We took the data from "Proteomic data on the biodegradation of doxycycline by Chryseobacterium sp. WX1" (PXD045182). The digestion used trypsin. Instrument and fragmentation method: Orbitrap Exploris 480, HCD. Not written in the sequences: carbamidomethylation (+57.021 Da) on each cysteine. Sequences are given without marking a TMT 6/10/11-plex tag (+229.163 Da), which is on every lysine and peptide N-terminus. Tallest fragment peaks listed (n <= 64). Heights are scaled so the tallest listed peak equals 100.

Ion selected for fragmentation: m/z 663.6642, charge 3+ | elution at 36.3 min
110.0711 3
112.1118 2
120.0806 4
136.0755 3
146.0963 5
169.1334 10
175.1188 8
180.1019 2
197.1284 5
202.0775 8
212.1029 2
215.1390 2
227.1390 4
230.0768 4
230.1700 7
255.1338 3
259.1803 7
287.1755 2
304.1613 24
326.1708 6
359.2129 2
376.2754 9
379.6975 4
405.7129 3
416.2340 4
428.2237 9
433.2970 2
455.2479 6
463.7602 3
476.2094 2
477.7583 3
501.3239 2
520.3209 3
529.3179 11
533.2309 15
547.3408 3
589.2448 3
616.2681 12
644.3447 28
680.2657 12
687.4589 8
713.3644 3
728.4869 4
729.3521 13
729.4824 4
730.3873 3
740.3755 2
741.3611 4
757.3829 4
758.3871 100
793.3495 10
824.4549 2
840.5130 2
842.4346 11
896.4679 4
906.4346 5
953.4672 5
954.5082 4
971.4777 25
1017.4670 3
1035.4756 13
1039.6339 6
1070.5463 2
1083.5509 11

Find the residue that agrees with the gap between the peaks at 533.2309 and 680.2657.
That is a gap of 147.0348, so it matches methionine (M) with oxidation (residue mass 147.0354).

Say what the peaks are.
175.1188 -> y_1; 304.1613 -> y_2; 476.2094 -> y_4; 533.2309 -> y_5; 680.2657 -> y_6; 793.3495 -> y_7; 906.4346 -> y_8; 1035.4756 -> y_9; 359.2129 -> b_1; 416.2340 -> b_2; 529.3179 -> b_3; 644.3447 -> b_4; 758.3871 -> b_5; 954.5082 -> b_7; 1083.5509 -> b_8; 616.2681 -> y_6-CH4SO; 729.3521 -> y_7-CH4SO; 842.4346 -> y_8-CH4SO; 971.4777 -> y_9-CH4SO; 1017.4670 -> y_9-H2O; 1070.5463 -> y_10-CH4SO; 740.3755 -> b_5-H2O; 741.3611 -> b_5-NH3; 501.3239 -> a_3; 730.3873 -> a_5; 169.1334 -> internal PV-CO; 197.1284 -> internal PV; 212.1029 -> internal NP; 230.0768 -> internal DN; 326.1708 -> internal PVE; 230.1700 -> whole tag

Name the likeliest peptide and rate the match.
EGIDNPVEILM[Oxidation]GGDER
Estimated probability: 0.99
Other contenders: none close

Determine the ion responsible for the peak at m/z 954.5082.
The annotation at m/z 954.5082 is b_7, which stands for the first 7 residues (EGIDNPV), charge 1+.

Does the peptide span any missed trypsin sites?
The peptide contains none.

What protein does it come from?
Dihydrolipoyllysine-residue succinyltransferase component of 2-oxoglutarate dehydrogenase complex (odhB, A0A411DL09, Chryseobacterium indologenes), residues 397 to 412.